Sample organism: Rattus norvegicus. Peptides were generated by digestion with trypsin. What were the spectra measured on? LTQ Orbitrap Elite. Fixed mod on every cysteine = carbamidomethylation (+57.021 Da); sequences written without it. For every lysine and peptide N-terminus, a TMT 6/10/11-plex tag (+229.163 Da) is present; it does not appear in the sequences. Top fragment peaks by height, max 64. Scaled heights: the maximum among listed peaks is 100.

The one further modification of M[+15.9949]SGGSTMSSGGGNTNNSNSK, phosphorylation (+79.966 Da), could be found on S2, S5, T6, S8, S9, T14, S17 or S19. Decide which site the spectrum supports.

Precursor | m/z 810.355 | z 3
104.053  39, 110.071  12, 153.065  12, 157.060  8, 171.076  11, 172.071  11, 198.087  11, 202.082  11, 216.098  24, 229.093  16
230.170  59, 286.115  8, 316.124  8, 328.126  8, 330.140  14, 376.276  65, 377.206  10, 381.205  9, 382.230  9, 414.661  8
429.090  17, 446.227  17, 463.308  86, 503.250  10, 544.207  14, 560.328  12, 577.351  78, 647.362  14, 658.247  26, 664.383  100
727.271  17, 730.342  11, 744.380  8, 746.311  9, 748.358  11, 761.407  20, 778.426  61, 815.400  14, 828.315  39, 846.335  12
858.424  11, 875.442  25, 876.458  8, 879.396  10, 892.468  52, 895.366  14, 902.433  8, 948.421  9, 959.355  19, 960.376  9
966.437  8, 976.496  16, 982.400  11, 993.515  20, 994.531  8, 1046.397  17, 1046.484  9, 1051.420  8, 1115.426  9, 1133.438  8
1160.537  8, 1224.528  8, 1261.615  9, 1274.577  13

The location is S2: M[+15.9949]S[+79.9663]GGSTMSSGGGNTNNSNSK. b2+ at 544.207 and b4+ at 658.247 will fit S2 but will not fit S5. The signal assigned to b2+ at 544.207 and b4+ at 658.247 is compatible with S2 and not with T6. Localization to S2 is in line with b2+ at 544.207 and b4+ at 658.247; localization to S8 is not.

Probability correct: 99%
Ions assigned: 104.053: imm(M) | 172.071: internal GN | 198.087: internal NT-H2O | 202.082: internal NS | 216.098: internal NT | 229.093: internal NN | 230.170: whole tag | 286.115: internal GGGN | 316.124: internal NNS | 330.140: internal NTN | 376.276: y1+ | 377.206: b1+ | 381.205: y5-NH3++ | 446.227: b2-H3PO4+ | 463.308: y2+ | 503.250: b3-H3PO4+ | 544.207: b2+ | 560.328: y3-NH3+ | 577.351: y3+ | 647.362: y4-NH3+ | 658.247: b4+ | 664.383: y4+ | 727.271: b5-H2O+ | 761.407: y5-NH3+ | 778.426: y5+ | 828.315: b6-H2O+ | 875.442: y6-NH3+ | 879.396: b7-H3PO4+ | 892.468: y6+ | 959.355: b7-H2O+ | 976.496: y7-NH3+ | 993.515: y7+ | 1046.397: b8-H2O+ | 1224.528: b12-H3PO4+